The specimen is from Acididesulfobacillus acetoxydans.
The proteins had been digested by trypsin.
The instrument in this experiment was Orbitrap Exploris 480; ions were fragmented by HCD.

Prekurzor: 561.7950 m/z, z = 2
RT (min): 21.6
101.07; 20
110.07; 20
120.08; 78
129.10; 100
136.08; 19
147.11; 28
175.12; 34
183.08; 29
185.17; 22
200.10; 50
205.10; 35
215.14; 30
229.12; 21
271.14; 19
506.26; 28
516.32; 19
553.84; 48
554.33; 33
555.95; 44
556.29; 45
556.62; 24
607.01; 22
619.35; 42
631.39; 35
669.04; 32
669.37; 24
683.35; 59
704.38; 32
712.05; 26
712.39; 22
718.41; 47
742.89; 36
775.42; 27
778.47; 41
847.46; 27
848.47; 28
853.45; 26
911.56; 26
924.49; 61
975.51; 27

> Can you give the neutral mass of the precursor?
Using (m/z − 1.00728) × 2, the mass is 1121.575 Da.

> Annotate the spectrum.
175.12: y1
506.26: y4
619.35: y5
718.41: y6
847.46: y7
975.51: y9
205.10: b2
120.08: immonium F

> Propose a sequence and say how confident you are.
FGAEVLETTR
Posterior probability: 99%

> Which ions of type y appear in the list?
y1, y4, y5, y6, y7 and y9.

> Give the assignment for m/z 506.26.
You are looking at y4 at m/z 506.26, which corresponds to the last 4 residues (ETTR), charge 1+.